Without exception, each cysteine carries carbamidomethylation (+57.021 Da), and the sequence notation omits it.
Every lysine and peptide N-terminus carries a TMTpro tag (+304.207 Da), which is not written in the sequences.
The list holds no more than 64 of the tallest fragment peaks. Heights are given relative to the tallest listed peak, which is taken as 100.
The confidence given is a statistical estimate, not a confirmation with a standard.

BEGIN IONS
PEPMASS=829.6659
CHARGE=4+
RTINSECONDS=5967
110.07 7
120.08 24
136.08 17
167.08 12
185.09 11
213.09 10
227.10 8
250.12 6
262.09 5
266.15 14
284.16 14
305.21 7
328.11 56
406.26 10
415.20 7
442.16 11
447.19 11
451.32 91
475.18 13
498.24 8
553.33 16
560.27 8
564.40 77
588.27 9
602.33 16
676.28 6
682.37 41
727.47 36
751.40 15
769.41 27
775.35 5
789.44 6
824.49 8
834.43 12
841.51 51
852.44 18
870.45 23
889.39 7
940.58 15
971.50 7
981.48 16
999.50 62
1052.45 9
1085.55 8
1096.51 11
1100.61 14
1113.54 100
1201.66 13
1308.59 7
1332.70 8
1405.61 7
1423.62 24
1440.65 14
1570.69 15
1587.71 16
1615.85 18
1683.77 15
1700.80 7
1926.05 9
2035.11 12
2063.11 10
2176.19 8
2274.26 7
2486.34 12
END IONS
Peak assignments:
451.32 y1 +K
564.40 y2 +L
727.47 y3 +Y
841.51 y4 +N
940.58 y5 +V
1100.61 y6 +C
1201.66 y7 +T
1332.70 y8 +M
1615.85 y11 +PSV
406.26 b1 +T
553.33 b2 +F
682.37 b3 +E
769.41 b4 +S
870.45 b5 +T
999.50 b6 +E
1113.54 b7 +N
1440.65 b10 +PDD
1587.71 b11 +F
1700.80 b12 +L
824.49 y4-NH3
751.40 b4-H2O
852.44 b5-H2O
981.48 b6-H2O
1096.51 b7-NH3
1308.59 b9-NH3
1423.62 b10-NH3
1570.69 b11-NH3
1683.77 b12-NH3
971.50 a6
1085.55 a7
167.08 int PS-H2O
185.09 int PS
213.09 int PD
262.09 int TC
266.15 int PSV-H2O
284.16 int PSV
328.11 int PDD
415.20 int PSVM
442.16 int NPDD
475.18 int PDDF
588.27 int PDDFL
676.28 int PSVMTC
120.08 immonium F
136.08 immonium Y
305.21 cleaved tag
Sequences that fit:
1) TFESTENPDDFLPSVMTCVNYLK, probability 99%
Elemental formula: C135[13C]14H229N29[15N]4O47S2; Monoisotopic mass: 3314.6336 Da; Mass error: +0.3 ppm; Bonds covered: 18 of 22; Species: Rattus norvegicus; Residues whose order the peaks leave open: P8-D10, P13-V15

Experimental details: The biological material was derived from Rattus norvegicus. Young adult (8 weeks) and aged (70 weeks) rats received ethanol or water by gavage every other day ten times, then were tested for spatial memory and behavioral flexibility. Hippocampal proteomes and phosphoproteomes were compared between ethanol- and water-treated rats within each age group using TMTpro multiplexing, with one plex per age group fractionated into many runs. The sample: material: hippocampus; time: aged (70 weeks old at start); tmt mix: ethanol gavage and water gavage rats; fraction: 3. The peptides come from proteins digested with trypsin. For these measurements the instrument was Q Exactive HF.